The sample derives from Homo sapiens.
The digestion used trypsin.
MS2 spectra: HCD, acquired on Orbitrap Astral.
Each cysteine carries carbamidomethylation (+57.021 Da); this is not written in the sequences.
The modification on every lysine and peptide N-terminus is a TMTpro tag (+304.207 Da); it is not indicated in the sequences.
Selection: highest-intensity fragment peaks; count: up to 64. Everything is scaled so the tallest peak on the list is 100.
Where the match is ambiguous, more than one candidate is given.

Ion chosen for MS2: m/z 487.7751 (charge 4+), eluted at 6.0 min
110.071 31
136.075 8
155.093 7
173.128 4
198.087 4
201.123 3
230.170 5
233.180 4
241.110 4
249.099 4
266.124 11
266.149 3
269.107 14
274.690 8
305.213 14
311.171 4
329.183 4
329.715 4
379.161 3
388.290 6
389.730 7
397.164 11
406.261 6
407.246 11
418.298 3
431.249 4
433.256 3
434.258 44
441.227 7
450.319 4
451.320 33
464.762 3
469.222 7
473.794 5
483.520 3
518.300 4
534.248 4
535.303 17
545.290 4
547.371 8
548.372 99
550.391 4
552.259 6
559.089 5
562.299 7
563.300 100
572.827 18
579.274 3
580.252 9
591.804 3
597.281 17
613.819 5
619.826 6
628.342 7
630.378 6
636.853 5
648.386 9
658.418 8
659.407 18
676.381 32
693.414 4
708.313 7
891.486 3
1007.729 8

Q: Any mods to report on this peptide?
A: No, there is none to report.

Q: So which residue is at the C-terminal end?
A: K = lysine.

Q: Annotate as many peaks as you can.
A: y1 +K (451.320); y2 +P (548.372); y2²⁺ (274.690); y4²⁺ +HQ (407.246); y7²⁺ +SLM (572.827); y8²⁺ +Q (636.853); b1 +E (434.258); b2 +E (563.300); b3 +L (676.381); b5 +QS (891.486); y3-H2O (658.418); y3-NH3 (659.407); y8-NH3²⁺ (628.342); b2-H2O (545.290); a1 (406.261); a2 (535.303); a3 (648.386); prec-NH3⁴⁺ (483.520); internal SL-CO (173.128); internal SL (201.123); internal MH-CO (241.110); internal HQ (266.124); internal MH (269.107); internal LQS-H2O (311.171); internal LQS (329.183); internal MHQ (397.164); internal SLMH (469.222); imm. H (110.071); whole tag (305.213)

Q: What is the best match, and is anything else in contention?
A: EELQSLMHQPK
Est. probability: 0.99

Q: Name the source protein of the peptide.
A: Pre-B-cell leukemia transcription factor-interacting protein 1 (PBXIP1, Q96AQ6), residues 294 to 304.

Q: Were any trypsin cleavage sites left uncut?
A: None were missed.

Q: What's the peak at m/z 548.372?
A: m/z 548.372 corresponds to y2, i.e. the last 2 residues (PK), charge 1+.